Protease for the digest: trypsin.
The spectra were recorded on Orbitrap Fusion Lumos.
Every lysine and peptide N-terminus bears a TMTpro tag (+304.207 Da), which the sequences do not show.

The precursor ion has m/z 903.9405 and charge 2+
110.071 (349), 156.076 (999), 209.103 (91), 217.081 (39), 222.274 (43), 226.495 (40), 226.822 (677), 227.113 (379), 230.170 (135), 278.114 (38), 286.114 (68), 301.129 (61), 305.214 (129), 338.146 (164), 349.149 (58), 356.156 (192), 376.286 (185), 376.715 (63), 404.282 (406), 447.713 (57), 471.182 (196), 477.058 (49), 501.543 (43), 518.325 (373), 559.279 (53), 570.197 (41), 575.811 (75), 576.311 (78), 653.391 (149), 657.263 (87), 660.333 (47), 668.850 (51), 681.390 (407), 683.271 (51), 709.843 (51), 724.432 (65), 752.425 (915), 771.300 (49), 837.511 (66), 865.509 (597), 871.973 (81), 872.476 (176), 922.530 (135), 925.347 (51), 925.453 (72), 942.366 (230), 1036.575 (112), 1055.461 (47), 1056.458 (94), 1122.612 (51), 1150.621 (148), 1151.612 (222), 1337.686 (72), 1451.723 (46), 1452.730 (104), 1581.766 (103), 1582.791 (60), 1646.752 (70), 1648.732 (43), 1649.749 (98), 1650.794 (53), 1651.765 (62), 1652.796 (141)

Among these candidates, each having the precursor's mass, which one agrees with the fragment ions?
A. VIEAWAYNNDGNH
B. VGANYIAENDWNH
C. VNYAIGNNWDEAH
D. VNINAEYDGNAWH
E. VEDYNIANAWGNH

It's C: VNYAIGNNWDEAH.

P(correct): 99%
Ion assignments: 110.071 is imm(H); 156.076 is y1; 209.103 is y2-H2O; 227.113 is y2; 278.114 is NY internal; 286.114 is GNN internal; 301.129 is NW internal; 305.214 is whole tag; 338.146 is y3-H2O; 349.149 is NYA internal; 356.156 is y3; 376.286 is a1; 404.282 is b1; 471.182 is y4; 518.325 is b2; 653.391 is a3; 657.263 is y5; 681.390 is b3; 724.432 is a4; 752.425 is b4; 771.300 is y6; 837.511 is a5; 865.509 is b5; 922.530 is b6; 925.347 is y8-NH3; 942.366 is y8; 1036.575 is b7; 1055.461 is y9; 1150.621 is b8; 1451.723 is b10